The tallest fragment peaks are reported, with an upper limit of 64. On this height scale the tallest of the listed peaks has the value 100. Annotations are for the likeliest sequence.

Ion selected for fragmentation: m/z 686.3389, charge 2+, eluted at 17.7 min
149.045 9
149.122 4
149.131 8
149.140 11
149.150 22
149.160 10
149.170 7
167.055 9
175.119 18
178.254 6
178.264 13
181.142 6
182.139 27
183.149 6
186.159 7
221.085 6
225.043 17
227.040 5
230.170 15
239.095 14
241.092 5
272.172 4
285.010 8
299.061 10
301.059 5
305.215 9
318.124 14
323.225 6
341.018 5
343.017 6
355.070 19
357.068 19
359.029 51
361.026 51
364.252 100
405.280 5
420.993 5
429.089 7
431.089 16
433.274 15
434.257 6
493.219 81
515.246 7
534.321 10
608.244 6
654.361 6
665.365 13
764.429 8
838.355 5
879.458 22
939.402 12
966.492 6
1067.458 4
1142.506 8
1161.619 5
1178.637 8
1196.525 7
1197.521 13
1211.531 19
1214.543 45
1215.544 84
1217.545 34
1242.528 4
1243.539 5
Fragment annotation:
ion	m/z
y1 +R	175.119
y4 +SAC[Carbamidomethyl]	493.219
y5 +D	608.244
y7 +MV	838.355
y8 +T	939.402
b1 +[TMTpro]-Q	433.274
b2 +T	534.321
b3 +M	665.365
b4 +V	764.429
b5 +D	879.458
b6 +S	966.492
y2-NH3	318.124
a1	405.280
whole tag	305.215
Assignment: [TMTpro]-QTMVDSAC[Carbamidomethyl]R - secure
PTMs: a TMTpro tag on the N-terminus and carbamidomethylation on C8 | Calculated monoisotopic mass: 1370.6607 Da | Error: +1.8 ppm | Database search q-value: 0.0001 | Protein match: von Willebrand factor (Vwf, Q8CIZ8) | Location: 1053-1061 | Organism: Mus musculus | Order taken from the database: A7-C8

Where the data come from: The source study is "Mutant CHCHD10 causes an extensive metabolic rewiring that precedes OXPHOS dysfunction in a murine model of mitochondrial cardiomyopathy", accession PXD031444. This one is from Mus musculus. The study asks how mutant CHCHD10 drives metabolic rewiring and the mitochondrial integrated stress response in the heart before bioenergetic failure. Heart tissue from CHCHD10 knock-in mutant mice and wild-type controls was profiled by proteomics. Sample details: material: heart. Proteolytic enzyme: trypsin. Tandem mass spectra were obtained on Orbitrap Fusion Lumos by means of HCD fragmentation.